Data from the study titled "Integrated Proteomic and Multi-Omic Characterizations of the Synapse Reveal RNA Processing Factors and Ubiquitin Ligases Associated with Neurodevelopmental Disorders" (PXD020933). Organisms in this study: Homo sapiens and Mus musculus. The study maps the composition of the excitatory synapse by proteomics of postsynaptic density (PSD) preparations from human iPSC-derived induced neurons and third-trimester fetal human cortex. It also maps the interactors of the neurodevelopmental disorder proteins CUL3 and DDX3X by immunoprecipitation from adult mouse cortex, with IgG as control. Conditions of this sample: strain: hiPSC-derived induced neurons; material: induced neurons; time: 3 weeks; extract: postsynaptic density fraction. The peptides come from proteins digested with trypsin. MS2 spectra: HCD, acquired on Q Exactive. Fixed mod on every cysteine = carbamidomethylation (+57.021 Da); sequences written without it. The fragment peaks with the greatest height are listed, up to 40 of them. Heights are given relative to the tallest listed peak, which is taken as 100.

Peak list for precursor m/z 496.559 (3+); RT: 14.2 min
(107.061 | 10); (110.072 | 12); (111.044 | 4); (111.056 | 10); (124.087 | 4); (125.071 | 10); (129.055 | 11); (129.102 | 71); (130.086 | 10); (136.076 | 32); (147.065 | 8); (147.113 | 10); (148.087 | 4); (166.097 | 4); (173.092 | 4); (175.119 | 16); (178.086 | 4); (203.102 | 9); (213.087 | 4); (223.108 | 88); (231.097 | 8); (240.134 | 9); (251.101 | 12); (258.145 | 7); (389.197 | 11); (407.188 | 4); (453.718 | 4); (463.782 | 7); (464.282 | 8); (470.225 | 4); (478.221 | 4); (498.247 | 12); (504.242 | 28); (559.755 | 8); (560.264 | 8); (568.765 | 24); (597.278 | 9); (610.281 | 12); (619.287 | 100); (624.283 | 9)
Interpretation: SYTETETESRER, probability 0.99
Formula: C59H94N18O27
Calculated monoisotopic mass: 1486.6536 Da
Backbone bonds with an ion: 6 of 11
From protein: Ankyrin-2 (ANK2, Q01484)
Order not fixed by the main ion series: S1-Y2, T7-E11
Explained peaks: 175.119 (y1) | 389.197 (y6++) | 453.718 (y7++) | 504.242 (y8++) | 568.765 (y9++) | 619.287 (y10++) | 251.101 (b2) | 559.755 (y9-H2O++) | 610.281 (y10-H2O++) | 223.108 (a2) | 203.102 (internal-TE-CO) | 213.087 (internal-TE-H2O) | 231.097 (internal-TE) | 136.076 (imm Y)